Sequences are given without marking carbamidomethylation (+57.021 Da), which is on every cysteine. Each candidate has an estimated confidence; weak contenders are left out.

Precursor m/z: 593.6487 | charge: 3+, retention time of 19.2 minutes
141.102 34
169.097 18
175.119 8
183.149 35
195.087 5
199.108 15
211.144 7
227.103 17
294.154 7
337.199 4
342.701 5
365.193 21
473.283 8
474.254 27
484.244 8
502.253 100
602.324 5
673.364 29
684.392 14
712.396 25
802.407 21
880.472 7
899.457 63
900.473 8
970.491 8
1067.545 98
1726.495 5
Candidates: {"HGVAHPLPAPEAEAQVR": "99%"}
Calculated mass: 1777.9224 Da
Mass error: +1.1 ppm
Intensity explained: 97%
Bonds covered: 12 of 16
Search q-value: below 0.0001
Order not fixed by the main ion series: H1-G2, P6-L7, A14-V16
Assigned peaks: 141.102 [internal-PA-CO], 169.097 [internal-PA], 175.119 [y1+], 183.149 [internal-PL-CO], 195.087 [b2+], 199.108 [internal-PE-CO], 211.144 [internal-PL], 227.103 [internal-PE], 294.154 [b3+], 337.199 [a4+], 365.193 [b4+], 473.283 [y4+], 474.254 [a5+], 484.244 [b5-H2O+], 502.253 [b5+], 602.324 [y5+], 673.364 [y6+], 684.392 [a7+], 712.396 [b7+], 802.407 [y7+], 880.472 [b9+], 899.457 [y8+], 970.491 [y9+], 1067.545 [y10+]

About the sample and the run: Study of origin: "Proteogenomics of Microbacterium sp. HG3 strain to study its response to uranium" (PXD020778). Taxon: Microbacterium sp. Recorded for this sample: strain: HG3. For digestion, trypsin was used. Analysis was carried out on Q Exactive HF.